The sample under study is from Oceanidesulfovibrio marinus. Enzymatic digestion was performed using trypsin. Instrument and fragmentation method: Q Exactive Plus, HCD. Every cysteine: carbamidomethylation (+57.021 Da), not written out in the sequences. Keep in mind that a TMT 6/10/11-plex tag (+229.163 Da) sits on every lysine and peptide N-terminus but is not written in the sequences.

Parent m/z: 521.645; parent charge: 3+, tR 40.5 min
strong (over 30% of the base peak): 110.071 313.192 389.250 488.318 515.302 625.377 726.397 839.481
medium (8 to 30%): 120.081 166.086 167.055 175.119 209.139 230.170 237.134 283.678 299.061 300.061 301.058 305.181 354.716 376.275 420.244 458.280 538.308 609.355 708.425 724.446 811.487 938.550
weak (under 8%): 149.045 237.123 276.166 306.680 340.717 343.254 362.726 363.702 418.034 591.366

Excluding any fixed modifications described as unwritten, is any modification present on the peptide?
No, nothing to report.

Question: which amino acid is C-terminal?
R (arginine).

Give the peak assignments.
175.119 y1 +R, 276.166 y2 +T, 389.250 y3 +L, 488.318 y4 +V, 625.377 y5 +H, 313.192 y5^2, 724.446 y6 +V, 362.726 y6^2, 343.254 b1 +L, 458.280 b2 +D, 515.302 b3 +G, 726.397 b5 +PN, 839.481 b6 +L, 938.550 b7 +V, 538.308 b8^2 +H, 811.487 a6, 209.139 internal VH-28, 237.134 internal VH, 110.071 Imm-H, 230.170 intact tag

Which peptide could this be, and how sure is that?
LDGPNLVHVLTR
Confidence in the match: 0.99

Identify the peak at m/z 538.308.
That peak, m/z 538.308, is b8^2: the first 8 residues (LDGPNLVH), charge 2+.

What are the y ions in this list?
y1, y2, y3, y4, y5 and y6.

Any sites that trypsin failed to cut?
Zero.